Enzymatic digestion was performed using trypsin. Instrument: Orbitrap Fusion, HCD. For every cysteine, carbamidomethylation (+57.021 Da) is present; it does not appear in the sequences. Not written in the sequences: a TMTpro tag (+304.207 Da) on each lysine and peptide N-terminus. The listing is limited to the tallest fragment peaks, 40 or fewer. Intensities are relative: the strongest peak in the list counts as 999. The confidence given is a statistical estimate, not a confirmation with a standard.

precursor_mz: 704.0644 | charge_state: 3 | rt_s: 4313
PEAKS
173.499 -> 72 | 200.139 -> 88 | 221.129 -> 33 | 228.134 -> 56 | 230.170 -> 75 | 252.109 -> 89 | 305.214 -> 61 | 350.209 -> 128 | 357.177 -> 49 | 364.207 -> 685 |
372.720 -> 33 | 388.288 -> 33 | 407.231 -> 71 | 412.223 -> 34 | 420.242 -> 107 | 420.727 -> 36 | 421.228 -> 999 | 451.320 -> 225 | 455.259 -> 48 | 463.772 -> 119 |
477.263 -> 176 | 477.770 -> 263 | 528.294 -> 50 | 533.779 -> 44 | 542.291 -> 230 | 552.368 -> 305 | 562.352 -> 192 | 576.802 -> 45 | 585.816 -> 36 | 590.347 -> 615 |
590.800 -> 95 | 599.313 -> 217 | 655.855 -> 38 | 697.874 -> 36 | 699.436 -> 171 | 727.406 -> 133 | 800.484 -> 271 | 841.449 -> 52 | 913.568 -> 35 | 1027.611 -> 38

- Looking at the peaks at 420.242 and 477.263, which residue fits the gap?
  The gap equals 57.021 and corresponds to glycine (G), which has a residue mass of 57.021.

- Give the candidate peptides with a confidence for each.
  1) DGIHNLENITFTK [0.99]

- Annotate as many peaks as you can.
  y1 +K (451.320) | y2 +T (552.368) | y3 +F (699.436) | y4 +T (800.484) | y5 +I (913.568) | y6 +N (1027.611) | b1 +D (420.242) | b2 +G (477.263) | b3 +I (590.347) | b4 +H (727.406) | b4^2 (364.207) | b5 +N (841.449) | b5^2 (421.228) | b6^2 +L (477.770) | b7^2 +E (542.291) | b8^2 +N (599.313) | b9^2 +I (655.855) | b5-H2O^2 (412.223) | b7-NH3^2 (533.779) | b8-NH3^2 (590.800) | a3 (562.352) | int(NL-CO) (200.139) | int(NL) (228.134) | int(HN) (252.109) | int(NLE) (357.177) | whole tag (305.214)

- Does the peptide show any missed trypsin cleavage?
  No, none.

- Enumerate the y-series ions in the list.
  y1, y2, y3, y4, y5 and y6.

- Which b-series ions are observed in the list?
  b1, b2, b3, b4, b5, b6, b7, b8 and b9.

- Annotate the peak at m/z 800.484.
  That's y4 at m/z 800.484, in other words the last 4 residues (TFTK), charge 1+.